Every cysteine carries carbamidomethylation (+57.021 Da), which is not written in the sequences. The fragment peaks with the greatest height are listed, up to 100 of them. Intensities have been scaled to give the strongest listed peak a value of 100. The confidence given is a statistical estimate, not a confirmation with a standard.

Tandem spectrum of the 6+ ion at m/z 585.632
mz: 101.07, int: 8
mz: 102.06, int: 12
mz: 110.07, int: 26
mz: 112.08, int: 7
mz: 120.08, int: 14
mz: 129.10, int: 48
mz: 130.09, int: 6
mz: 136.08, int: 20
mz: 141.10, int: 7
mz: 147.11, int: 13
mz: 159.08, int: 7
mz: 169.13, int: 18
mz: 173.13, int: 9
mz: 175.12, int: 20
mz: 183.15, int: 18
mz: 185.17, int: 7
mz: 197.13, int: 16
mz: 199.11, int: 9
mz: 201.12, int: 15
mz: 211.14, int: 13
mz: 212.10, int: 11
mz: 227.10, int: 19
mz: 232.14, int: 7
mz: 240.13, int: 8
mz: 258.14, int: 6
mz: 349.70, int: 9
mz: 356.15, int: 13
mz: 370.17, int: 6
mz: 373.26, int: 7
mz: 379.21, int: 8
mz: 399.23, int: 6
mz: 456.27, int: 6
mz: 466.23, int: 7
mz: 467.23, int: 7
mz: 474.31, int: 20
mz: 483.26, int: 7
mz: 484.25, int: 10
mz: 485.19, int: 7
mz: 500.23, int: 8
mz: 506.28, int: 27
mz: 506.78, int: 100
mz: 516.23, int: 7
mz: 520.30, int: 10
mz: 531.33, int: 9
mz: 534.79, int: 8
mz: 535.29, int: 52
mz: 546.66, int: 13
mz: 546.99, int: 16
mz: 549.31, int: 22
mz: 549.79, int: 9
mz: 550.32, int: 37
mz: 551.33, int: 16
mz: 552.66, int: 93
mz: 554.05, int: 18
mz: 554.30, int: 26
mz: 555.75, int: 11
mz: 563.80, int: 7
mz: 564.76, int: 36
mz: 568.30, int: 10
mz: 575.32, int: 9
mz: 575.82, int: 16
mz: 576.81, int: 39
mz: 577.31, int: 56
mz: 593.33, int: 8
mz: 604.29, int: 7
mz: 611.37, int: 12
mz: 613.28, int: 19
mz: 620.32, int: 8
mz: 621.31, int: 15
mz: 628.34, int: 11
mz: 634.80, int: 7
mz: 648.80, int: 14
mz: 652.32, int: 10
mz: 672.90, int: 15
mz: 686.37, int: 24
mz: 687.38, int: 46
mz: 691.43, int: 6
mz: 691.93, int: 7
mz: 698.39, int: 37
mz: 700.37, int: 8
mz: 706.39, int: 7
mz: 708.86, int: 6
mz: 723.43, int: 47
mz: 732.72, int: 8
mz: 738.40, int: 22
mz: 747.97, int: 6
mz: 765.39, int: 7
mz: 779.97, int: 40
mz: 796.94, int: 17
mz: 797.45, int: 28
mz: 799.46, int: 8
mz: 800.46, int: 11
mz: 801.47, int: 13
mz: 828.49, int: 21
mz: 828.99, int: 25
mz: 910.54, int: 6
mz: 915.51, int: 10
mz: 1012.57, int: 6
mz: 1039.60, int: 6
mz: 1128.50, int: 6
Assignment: KT(+27.99)EEKPEEEPAPEEHKPQSLQELVSHTVVR [0.75] or (+27.99)-KTEEKPEEEPAPEEHKPQSLQELVSHTVVR [0.10]
Positional isomers that this scan does not fully resolve.
From protein: Ryanodine receptor 1 (Ryr1, E9PZQ0)
Protein positions: 2076-2105
Protein's organism: Mus musculus
Fragment assignments, assuming the first: 175.12 (y1) | 373.26 (y3) | 474.31 (y4) | 611.37 (y5) | 698.39 (y6) | 349.70 (y6++) | 797.45 (y7) | 399.23 (y7++) | 910.54 (y8) | 1039.60 (y9) | 520.30 (y9++) | 796.94 (y14++) | 738.40 (y19+++) | 258.14 (b2) | 516.23 (b4) | 500.23 (b8++) | 1128.50 (b9) | 564.76 (b9++) | 613.28 (b10++) | 648.80 (b11++) | 575.32 (y10-H2O++) | 575.82 (y10-NH3++) | 240.13 (b2-H2O) | 555.75 (b9-H2O++) | 356.15 (internal PEE) | 485.19 (internal PEEE) | 101.07 (imm. Q) | 102.06 (imm. E) | 110.07 (imm. H)

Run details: Source organism: Mus musculus. The sample: genotype: wild type; material: skeletal muscle; extract: integral membrane fraction (carbonate-extracted); time: adult. The proteins were cleaved with trypsin.